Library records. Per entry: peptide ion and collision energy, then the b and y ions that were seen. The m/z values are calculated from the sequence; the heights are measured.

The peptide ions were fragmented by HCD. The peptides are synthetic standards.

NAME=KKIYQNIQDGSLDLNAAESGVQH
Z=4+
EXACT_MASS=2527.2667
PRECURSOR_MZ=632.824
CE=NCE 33
# Peak m/z;abundance;ion
129.102;430;b2++
156.077;1000;y1
257.197;40;b2
264.132;30;y5++
284.135;150;y2
370.281;50;b3
383.204;50;y3
388.227;20;b6++
440.225;170;y4
444.769;30;b7++
508.798;30;b8++
527.257;370;y5
533.345;20;b4
566.311;40;b9++
594.822;30;b10++
656.300;260;y6
661.403;40;b5
694.880;60;b12++
727.337;240;y7
752.394;570;b13++
775.446;40;b6
798.374;70;y8
808.936;130;b14++
865.957;80;b15++
888.530;40;b7
901.476;30;b16++
912.417;20;y9
1016.589;60;b8
1131.616;20;b9

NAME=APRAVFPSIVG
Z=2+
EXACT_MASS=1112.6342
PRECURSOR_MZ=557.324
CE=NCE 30
# Peak m/z;abundance;ion
169.097;20;b2
175.108;480;y2
288.192;20;y3
321.690;20;b6++
325.198;10;b3
370.216;100;b7++
396.235;10;b4
413.732;190;b8++
470.274;150;b9++
472.277;50;y5
473.279;20;y9++
495.304;70;b5
519.808;30;b10++
619.345;30;y6
642.372;340;b6
826.457;550;b8
939.541;1000;b9

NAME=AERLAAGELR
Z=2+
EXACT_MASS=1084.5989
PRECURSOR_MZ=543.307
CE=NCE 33
# Peak m/z;abundance;ion
175.119;350;y1
201.087;110;b2
288.203;1000;y2
357.188;140;b3
399.709;20;b8++
443.267;350;y8++
470.272;20;b4
474.267;80;y4
507.788;20;y9++
541.309;40;b5
545.304;150;y5
612.346;50;b6
616.341;210;y6
669.368;70;b7
729.425;190;y7
798.410;560;b8
911.495;70;b9

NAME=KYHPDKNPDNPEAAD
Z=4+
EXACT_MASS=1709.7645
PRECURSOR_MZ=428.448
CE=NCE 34
# Peak m/z;abundance;ion
134.045;560;y1
205.082;110;y2
292.166;110;b2
403.860;50;b10+++
429.224;1000;b3
436.211;70;b11+++
442.225;10;b7++
473.876;20;y13+++
548.265;90;b9++
605.286;210;b10++
641.304;40;b5
653.812;30;b11++
710.310;20;y13++
718.334;70;b12++
753.852;30;b13++
883.442;20;b7
1095.522;10;b9

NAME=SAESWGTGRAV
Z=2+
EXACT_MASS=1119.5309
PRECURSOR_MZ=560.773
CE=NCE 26
# Peak m/z;abundance;ion
159.076;270;b2
189.123;20;y2
288.119;180;b3
345.224;10;y3
373.701;40;y7++
375.151;130;b4
402.246;130;y4
417.217;20;y8++
466.715;20;b9++
481.738;40;y9++
502.233;20;b10++
503.294;140;y5
560.315;1000;y6
561.230;20;b5
746.394;370;y7
833.426;450;y8
932.422;30;b9
962.469;150;y9

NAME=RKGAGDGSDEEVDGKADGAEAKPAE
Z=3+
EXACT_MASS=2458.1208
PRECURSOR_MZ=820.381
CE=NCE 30
# Peak m/z;abundance;ion
148.060;20;y1
219.098;80;y2
285.203;30;b2
316.150;1000;y3
413.262;20;b4
422.699;40;b9++
444.245;80;y4
487.220;50;b10++
515.282;70;y5
543.775;30;y11++
551.742;150;b11++
572.286;150;y12++
585.310;140;b6
601.276;70;b12++
629.799;40;y13++
644.325;30;y6
658.789;100;b13++
679.333;40;y14++
687.300;20;b14++
715.362;40;y7
729.364;20;b8
743.855;20;y15++
751.348;150;b15++
772.384;90;y8
786.866;110;b16++
808.376;30;y16++
844.391;260;b9
872.890;40;b18++
887.411;80;y9
908.409;60;b19++
909.405;40;y18++
937.916;20;y19++
958.448;130;y10
972.930;160;b20++
973.433;210;b10
1008.449;230;b21++
1072.496;480;b22++
1102.476;100;b11
1201.544;70;b12
1258.591;40;y13
1316.571;130;b13
1357.659;10;y14
1373.593;30;b14
1501.688;20;b15

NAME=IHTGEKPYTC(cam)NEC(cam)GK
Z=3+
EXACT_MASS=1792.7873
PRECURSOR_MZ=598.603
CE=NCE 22
# Peak m/z;abundance;ion
251.150;290;b2
352.198;40;b3
463.740;10;b8++
564.726;20;y9++
721.806;130;y12++
767.281;10;y6
772.329;1000;y13++
840.859;10;y14++
868.329;20;y7
1128.445;40;y9

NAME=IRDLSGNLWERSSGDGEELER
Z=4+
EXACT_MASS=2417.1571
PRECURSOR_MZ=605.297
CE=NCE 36
# Peak m/z;abundance;ion
175.119;440;y1
209.126;20;y3++
270.192;40;b2
304.162;270;y2
321.682;20;b6++
378.704;30;b7++
385.219;120;b3
417.246;510;y3
435.246;60;b8++
455.208;10;y12+++
498.303;130;b4
517.234;20;y13+++
528.285;200;b9++
546.288;720;y4
585.336;120;b5
617.787;150;y11++
642.357;260;b6
670.857;20;b11++
675.331;120;y5
682.308;560;y12++
732.352;340;y6
756.400;1000;b7
775.348;950;y13++
786.400;50;b14++
831.890;140;y14++
843.913;250;b15++
847.379;50;y7
869.484;190;b8
872.424;190;b16++
904.401;50;y8
917.422;20;y16++
936.945;100;b17++
991.433;50;y9
1001.467;40;b18++
1078.465;80;y10

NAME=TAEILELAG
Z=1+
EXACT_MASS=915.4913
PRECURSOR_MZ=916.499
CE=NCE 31
# Peak m/z;abundance;ion
173.092;260;b2
260.160;80;y3
302.135;1000;b3
415.219;810;b4
528.303;360;b5
657.345;560;b6
770.429;100;b7
841.467;60;b8

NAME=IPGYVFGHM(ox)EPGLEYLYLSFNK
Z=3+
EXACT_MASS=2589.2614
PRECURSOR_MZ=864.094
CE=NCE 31
# Peak m/z;abundance;ion
147.113;130;y1
211.144;210;b2
261.156;490;y2
268.166;260;b3
408.224;380;y3
431.229;100;b4
436.227;90;b8++
495.256;860;y4
509.744;90;b9++
530.297;80;b5
574.266;190;b10++
608.340;510;y5
622.792;30;b11++
651.303;250;b12++
677.366;20;b6
707.845;80;b13++
722.380;300;y12++
771.404;1000;y6
853.898;310;b15++
871.446;110;b8
884.488;460;y7
910.440;40;b16++
928.948;60;y15++
957.459;70;y16++
1018.482;60;b9
1030.993;140;y17++
1047.551;480;y8
1080.527;90;y18++
1147.524;190;b10
1162.059;60;y19++
1176.594;410;y9
1190.570;190;y20++
1239.096;120;y21++
1289.678;80;y10
1301.598;90;b12
1346.699;150;y11
1443.752;530;y12
1543.725;20;b14
1572.794;100;y13
1706.788;30;b15
1719.830;30;y14

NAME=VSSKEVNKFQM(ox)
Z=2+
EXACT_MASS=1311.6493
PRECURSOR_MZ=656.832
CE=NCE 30
# Peak m/z;abundance;ion
166.053;671;y1
187.108;203;b2
294.112;304;y2
402.235;152;b4
441.180;279;y3
520.266;468;y8++
531.277;380;b5
563.782;1000;y9++
569.275;291;y4
574.309;810;b10++
607.298;797;y10++
630.346;342;b6
683.318;367;y5
744.389;152;b7
782.387;443;y6
872.484;165;b8
911.429;620;y7
1019.552;266;b9